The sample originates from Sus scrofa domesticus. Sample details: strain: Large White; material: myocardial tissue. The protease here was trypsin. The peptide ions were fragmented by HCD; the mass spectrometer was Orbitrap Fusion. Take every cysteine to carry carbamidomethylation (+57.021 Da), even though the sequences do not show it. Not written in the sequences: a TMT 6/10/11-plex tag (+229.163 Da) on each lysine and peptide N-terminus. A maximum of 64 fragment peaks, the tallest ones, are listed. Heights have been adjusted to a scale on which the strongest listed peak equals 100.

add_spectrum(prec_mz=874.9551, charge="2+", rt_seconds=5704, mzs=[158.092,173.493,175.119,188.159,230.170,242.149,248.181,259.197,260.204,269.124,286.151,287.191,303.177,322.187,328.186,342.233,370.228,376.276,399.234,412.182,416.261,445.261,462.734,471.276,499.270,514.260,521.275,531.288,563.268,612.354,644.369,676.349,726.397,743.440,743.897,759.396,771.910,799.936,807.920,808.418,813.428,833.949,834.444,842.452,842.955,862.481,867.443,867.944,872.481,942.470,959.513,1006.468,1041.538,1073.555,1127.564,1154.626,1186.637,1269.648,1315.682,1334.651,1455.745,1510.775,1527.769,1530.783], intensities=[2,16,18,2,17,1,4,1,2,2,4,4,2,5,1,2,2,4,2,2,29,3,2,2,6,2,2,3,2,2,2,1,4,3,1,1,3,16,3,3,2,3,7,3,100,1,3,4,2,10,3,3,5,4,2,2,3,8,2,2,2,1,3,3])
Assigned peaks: y1-NH3+ at 158.092; y1+ at 175.119; intact tag at 230.170; a1+ at 259.197; y2-NH3+ at 286.151; b1+ at 287.191; y2+ at 303.177; internal VLD at 328.186; b2-CH4SO+ at 370.228; y3-NH3+ at 399.234; y3+ at 416.261; b3-CH4SO+ at 499.270; y4-NH3+ at 514.260; y4+ at 531.288; b3+ at 563.268; b4-CH4SO+ at 612.354; y5+ at 644.369; b4+ at 676.349; b5-CH4SO+ at 726.397; y6+ at 743.440; b6-CH4SO+ at 813.428; precursor-CH4SO++ at 842.955; y7+ at 872.481; b7-CH4SO+ at 942.470; y8+ at 959.513; b7+ at 1006.468; b8-CH4SO+ at 1041.538; y9+ at 1073.555; b9-CH4SO+ at 1154.626; y10+ at 1186.637; b10-CH4SO+ at 1269.648; y11+ at 1315.682
Plausible peptides: {"GM(ox)ELNSEVLDIQR": "very strong"}
Mods: oxidation on M2; Calculated monoisotopic mass: 1747.8977 Da; Precursor mass error: -1.2 ppm; Matched intensity: 70%; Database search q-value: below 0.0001; Observed mass: 1747.896 Da; Stretches of unproven order: none